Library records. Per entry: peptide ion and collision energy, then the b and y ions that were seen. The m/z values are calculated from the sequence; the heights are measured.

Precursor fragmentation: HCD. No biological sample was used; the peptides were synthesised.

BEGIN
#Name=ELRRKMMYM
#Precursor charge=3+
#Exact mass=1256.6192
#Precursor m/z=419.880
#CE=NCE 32
150.058: 100% = y1, 313.122: 12% = y2, 342.219: 14% = b5++, 399.235: 23% = b3, 407.739: 27% = b6++, 473.260: 56% = b7++, 554.791: 26% = b8++
END

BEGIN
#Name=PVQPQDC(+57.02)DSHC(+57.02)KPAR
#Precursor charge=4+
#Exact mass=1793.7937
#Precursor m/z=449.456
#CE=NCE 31
172.108: 5% = y3++, 175.119: 12% = y1, 197.128: 31% = b2, 316.171: 7% = y5++, 324.156: 4% = y8+++, 325.187: 96% = b3, 343.209: 42% = y3, 377.499: 9% = y9+++
384.700: 22% = y6++, 415.841: 4% = y10+++, 422.240: 9% = b4, 428.216: 39% = y7++, 471.304: 14% = y4, 485.730: 42% = y8++, 490.879: 15% = y12+++, 550.298: 4% = b5
565.745: 65% = y9++, 623.259: 100% = y10++, 631.334: 29% = y5, 665.325: 5% = b6, 687.288: 5% = y11++, 735.814: 8% = y12++, 768.393: 5% = y6
END

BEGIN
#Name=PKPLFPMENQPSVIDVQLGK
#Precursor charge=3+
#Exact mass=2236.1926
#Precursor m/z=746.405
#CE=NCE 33
147.113: 23% = y1, 159.113: 3% = y3++, 204.134: 27% = y2, 226.155: 51% = b2, 317.218: 28% = y3, 406.230: 4% = b7++, 445.277: 25% = y4, 470.752: 7% = b8++
527.773: 13% = b9++, 528.308: 37% = y10++, 544.345: 37% = y5, 583.360: 36% = b5, 591.802: 11% = b10++, 659.372: 49% = y6, 733.379: 6% = b13++, 772.456: 56% = y7
811.453: 10% = b7, 827.927: 9% = y15++, 847.435: 8% = b15++, 871.525: 26% = y8, 940.496: 21% = b8, 958.557: 27% = y9, 1054.539: 17% = b9, 1055.609: 100% = y10
1182.598: 19% = b10
END

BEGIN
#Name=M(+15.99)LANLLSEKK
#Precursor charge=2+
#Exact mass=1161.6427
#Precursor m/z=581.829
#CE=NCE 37
147.113: 27% = y1, 261.127: 77% = b2, 275.208: 54% = y2, 332.164: 41% = b3, 404.250: 14% = y3, 416.250: 3% = y7++, 446.207: 10% = b4, 451.769: 4% = y8++
491.282: 67% = y4, 508.311: 5% = y9++, 559.291: 12% = b5, 604.366: 47% = y5, 672.375: 1% = b6, 717.451: 29% = y6, 831.493: 54% = y7, 902.531: 100% = y8
1015.615: 15% = y9
END

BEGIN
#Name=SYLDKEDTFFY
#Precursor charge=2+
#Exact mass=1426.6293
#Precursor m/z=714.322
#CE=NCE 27
182.081: 49% = y1, 251.103: 27% = b2, 329.150: 64% = y2, 364.187: 5% = b3, 476.218: 3% = y3, 476.717: 3% = b8++, 479.214: 4% = b4, 550.251: 6% = b9++
607.309: 3% = b5, 851.378: 8% = b7, 949.430: 4% = y7, 952.426: 30% = b8, 1064.457: 20% = y8, 1099.494: 100% = b9, 1177.541: 29% = y9, 1246.563: 25% = b10
END

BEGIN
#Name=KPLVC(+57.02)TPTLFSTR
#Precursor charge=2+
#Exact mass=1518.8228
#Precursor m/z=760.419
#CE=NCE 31
175.119: 15% = y1, 226.155: 21% = b2, 276.167: 4% = y2, 339.239: 19% = b3, 363.199: 6% = y3, 411.229: 3% = y7++, 438.307: 33% = b4, 510.267: 6% = y4
591.303: 2% = y10++, 598.338: 8% = b5, 623.351: 2% = y5, 696.371: 53% = y12++, 699.386: 14% = b6, 724.399: 2% = y6, 821.452: 60% = y7, 922.499: 36% = y8
1010.570: 3% = b9, 1082.530: 100% = y9, 1157.639: 2% = b10, 1181.598: 63% = y10, 1294.682: 41% = y11, 1345.718: 2% = b12, 1391.735: 38% = y12
END

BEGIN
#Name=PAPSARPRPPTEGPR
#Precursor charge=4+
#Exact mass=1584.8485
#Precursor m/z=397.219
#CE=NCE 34
169.097: 8% = b2, 175.119: 10% = y1, 329.193: 5% = y3, 377.198: 4% = y7++, 440.909: 3% = y12+++, 458.236: 3% = y4, 473.260: 100% = y13+++, 496.939: 85% = y14+++
503.775: 7% = y9++, 656.336: 2% = y6, 753.389: 5% = y7
END

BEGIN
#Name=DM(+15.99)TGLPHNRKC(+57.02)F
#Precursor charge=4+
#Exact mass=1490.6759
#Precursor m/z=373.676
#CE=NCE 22
166.086: 20% = y1, 263.070: 8% = b2, 320.161: 26% = y7+++, 357.855: 4% = y8+++, 362.682: 5% = y5++, 376.863: 14% = y9+++, 410.545: 31% = y10+++, 421.139: 8% = b4
431.211: 19% = y6++, 442.873: 4% = b11+++, 479.737: 100% = y7++, 536.279: 6% = y8++, 564.790: 34% = y9++, 615.314: 3% = y10++
END

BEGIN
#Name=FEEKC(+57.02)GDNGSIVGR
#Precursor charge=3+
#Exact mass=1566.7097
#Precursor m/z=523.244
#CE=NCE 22
166.108: 1% = y3++, 175.119: 1% = y1, 222.650: 6% = y4++, 232.140: 12% = y2, 266.166: 3% = y5++, 277.118: 38% = b2, 294.677: 1% = y6++, 331.209: 39% = y3
347.647: 1% = b5++, 351.698: 4% = y7++, 406.161: 5% = b3, 433.671: 6% = b7++, 444.293: 32% = y4, 490.693: 11% = b8++, 517.738: 4% = y10++, 519.203: 13% = b9++
531.325: 20% = y5, 534.256: 1% = b4, 562.719: 11% = b10++, 581.785: 14% = y11++, 588.346: 19% = y6, 619.261: 3% = b11++, 646.307: 100% = y12++, 668.796: 1% = b12++
694.286: 1% = b5, 710.828: 28% = y13++, 751.308: 1% = b6, 817.416: 1% = y8, 866.335: 5% = b7, 874.438: 1% = y9, 980.378: 1% = b8, 1034.468: 2% = y10
1037.399: 2% = b9, 1124.431: 3% = b10, 1237.515: 1% = b11
END

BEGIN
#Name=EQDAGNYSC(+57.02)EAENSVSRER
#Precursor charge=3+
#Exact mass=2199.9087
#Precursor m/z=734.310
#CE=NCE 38
175.119: 52% = y1, 258.108: 6% = b2, 304.162: 11% = y2, 424.223: 25% = y7++, 524.263: 28% = y9++, 588.784: 14% = y10++, 668.799: 26% = y11++, 712.315: 60% = y12++
793.847: 54% = y13++, 847.438: 15% = y7, 850.868: 29% = y14++, 879.379: 100% = y15++, 914.898: 57% = y16++, 972.411: 55% = y17++
END

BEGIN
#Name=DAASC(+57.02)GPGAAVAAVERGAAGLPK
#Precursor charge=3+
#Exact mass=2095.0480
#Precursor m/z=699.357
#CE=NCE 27
147.113: 3% = y1, 187.071: 26% = b2, 244.166: 16% = y2, 258.108: 27% = b3, 345.140: 12% = b4, 505.171: 4% = b5, 562.193: 3% = b6, 570.330: 6% = y12++
619.864: 3% = y13++, 655.383: 8% = y14++, 690.902: 7% = y15++, 719.412: 5% = y16++, 767.939: 51% = y17++, 796.449: 100% = y18++, 876.465: 52% = y19++, 919.981: 50% = y20++
926.952: 5% = b21++, 955.499: 11% = y21++
END

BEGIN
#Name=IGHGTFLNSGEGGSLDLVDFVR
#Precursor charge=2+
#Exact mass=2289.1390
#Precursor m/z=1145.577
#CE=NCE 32
175.119: 41% = y1, 274.187: 7% = y2, 308.172: 62% = b3, 365.193: 29% = b4, 421.256: 100% = y3, 466.241: 29% = b5, 536.283: 40% = y4, 613.309: 60% = b6
635.351: 18% = y5, 726.393: 44% = b7, 748.435: 79% = y6, 771.863: 3% = b16++, 828.405: 2% = b17++, 840.436: 22% = b8, 863.462: 18% = y7, 927.468: 14% = b9
976.546: 10% = y8, 984.490: 5% = b10, 991.995: 2% = y19++, 1060.524: 62% = y20++, 1063.578: 12% = y9, 1089.035: 17% = y21++, 1113.532: 16% = b11, 1120.600: 15% = y10
1170.554: 5% = b12, 1177.621: 54% = y11, 1227.575: 3% = b13, 1306.664: 13% = y12, 1314.607: 4% = b14, 1363.685: 47% = y13, 1450.717: 46% = y14, 1542.718: 11% = b16
1564.760: 57% = y15, 1677.844: 37% = y16, 1754.871: 5% = b18, 1824.913: 19% = y17, 1869.898: 5% = b19, 1925.960: 8% = y18, 1982.982: 22% = y19
END

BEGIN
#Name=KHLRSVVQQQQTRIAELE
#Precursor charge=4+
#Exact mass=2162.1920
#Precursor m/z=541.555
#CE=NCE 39
148.060: 100% = y1, 261.145: 16% = y2, 266.161: 5% = b2, 361.227: 7% = b6++, 410.761: 17% = b7++, 474.791: 18% = b8++, 530.638: 11% = b13+++, 538.820: 10% = b9++
592.011: 3% = b15+++, 602.849: 5% = b10++, 608.320: 5% = y10++, 717.402: 3% = b12++, 721.447: 6% = b6, 795.453: 14% = b13++, 820.515: 13% = b7, 831.457: 4% = y7
851.995: 3% = b14++, 887.513: 8% = b15++, 948.574: 7% = b8, 952.035: 35% = b16++, 959.516: 4% = y8, 1076.632: 3% = b9
END